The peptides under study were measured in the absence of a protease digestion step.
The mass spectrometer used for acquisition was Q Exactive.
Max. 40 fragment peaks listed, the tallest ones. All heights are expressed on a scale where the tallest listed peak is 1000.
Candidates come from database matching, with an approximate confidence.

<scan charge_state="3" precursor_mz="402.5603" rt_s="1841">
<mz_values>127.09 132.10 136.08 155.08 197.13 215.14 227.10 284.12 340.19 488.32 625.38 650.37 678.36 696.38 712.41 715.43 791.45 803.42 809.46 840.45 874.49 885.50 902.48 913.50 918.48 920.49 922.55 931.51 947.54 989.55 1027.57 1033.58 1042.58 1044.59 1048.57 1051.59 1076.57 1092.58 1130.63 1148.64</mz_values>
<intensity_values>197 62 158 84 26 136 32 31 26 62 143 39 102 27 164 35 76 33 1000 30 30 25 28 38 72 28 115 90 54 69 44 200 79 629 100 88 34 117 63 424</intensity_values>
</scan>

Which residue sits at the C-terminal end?
The residue is leucine or isoleucine (L/I).

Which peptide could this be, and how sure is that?
GPELPSHRTVL
Confidence in the match: 99%

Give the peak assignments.
127.09 → a2
132.10 → y1
155.08 → b2
227.10 → int PE
284.12 → b3
340.19 → int PEL
488.32 → y4
625.38 → y5
712.41 → y6
791.45 → y7-H2O
809.46 → y7
922.55 → y8
1033.58 → y9-H2O
1051.59 → y9
1130.63 → y10-H2O
1148.64 → y10

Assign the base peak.
m/z 809.46 is due to y7, that is, the last 7 residues (PSHRTVL), charge 1+.

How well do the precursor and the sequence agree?
Computed m/z 402.5594, giving +2.2 ppm error.

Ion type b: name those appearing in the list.
b2 and b3.